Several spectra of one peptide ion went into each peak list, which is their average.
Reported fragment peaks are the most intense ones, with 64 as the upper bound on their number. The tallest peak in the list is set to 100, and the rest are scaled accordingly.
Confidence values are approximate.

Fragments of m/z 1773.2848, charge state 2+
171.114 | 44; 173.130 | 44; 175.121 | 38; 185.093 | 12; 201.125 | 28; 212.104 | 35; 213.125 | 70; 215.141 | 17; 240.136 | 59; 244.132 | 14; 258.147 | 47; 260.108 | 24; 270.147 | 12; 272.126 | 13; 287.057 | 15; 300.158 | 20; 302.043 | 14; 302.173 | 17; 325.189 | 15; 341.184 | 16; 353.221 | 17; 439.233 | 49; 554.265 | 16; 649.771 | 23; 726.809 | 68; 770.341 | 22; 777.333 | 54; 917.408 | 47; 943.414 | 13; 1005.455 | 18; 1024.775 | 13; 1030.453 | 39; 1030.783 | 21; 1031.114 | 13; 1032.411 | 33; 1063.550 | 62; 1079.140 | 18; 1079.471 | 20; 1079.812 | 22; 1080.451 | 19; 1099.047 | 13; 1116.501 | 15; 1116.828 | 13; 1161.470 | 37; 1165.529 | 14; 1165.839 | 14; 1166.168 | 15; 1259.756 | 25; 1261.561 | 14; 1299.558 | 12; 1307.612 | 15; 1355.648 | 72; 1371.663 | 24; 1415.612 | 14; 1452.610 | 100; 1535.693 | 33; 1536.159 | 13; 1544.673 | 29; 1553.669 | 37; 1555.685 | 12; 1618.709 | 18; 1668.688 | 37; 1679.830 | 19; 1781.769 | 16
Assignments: 175.121 -> y1 +R; 439.233 -> y3 +TY; 554.265 -> y4 +D; 770.341 -> y6 +SE; 917.408 -> y7 +F; 1032.411 -> y8 +D; 1161.470 -> y9 +E; 1452.610 -> y12 +PGH; 1553.669 -> y13 +T; 1668.688 -> y14 +D; 1781.769 -> y15 +L; 1535.693 -> y13-H2O; 270.147 -> b3-H2O
Best match: TSVM(ox)QFPYHDCLVNLLDTPGHEDFSEDTYR
Confidence in the match: fairly confident, 90%
Mods: oxidation on M4
Molecular formula: C155H225N39O53S2
Calculated monoisotopic mass: 3544.5551 Da
Intensity explained: 27%
Bonds covered: 11 of 29
Protein: Peptide chain release factor RF3 (prfC, P0A7I4)
Position in protein: 72-101
Protein's organism: Escherichia coli
Residues whose order the peaks leave open: T1-L15, P19-H21, S25-E26, T28-Y29

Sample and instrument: Origin (species): Escherichia coli. Fragmentation by HCD.